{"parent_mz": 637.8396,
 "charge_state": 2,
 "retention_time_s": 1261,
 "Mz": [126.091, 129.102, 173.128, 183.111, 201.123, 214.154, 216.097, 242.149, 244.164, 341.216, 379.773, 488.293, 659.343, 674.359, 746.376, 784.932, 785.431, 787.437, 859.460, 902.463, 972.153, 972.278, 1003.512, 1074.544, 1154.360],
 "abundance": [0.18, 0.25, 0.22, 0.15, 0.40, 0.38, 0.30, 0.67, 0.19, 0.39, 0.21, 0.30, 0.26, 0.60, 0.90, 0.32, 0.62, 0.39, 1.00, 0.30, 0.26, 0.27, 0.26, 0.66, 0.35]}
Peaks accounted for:
488.293,y4
674.359,y6
787.437,y7
902.463,y8
1003.512,y9
1074.544,y10
201.123,b2
183.111,b2-H2O
173.128,a2
244.164,a3
Peptide: SLATDLADANKR (very strong)
Formula: C52H91N17O20 | Backbone bonds with an ion: 6 of 11 | Observed mass: 1273.665 Da | Residues whose order the peaks leave open: S1-L2, A7-D8, A9-R12

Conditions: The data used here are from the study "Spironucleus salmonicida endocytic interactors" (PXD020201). Biological source: Spironucleus salmonicida. The sample: extract: native anti-HA co-immunoprecipitation eluate. Proteins were subjected to digestion with trypsin. Acquisition was done on Orbitrap Fusion Lumos.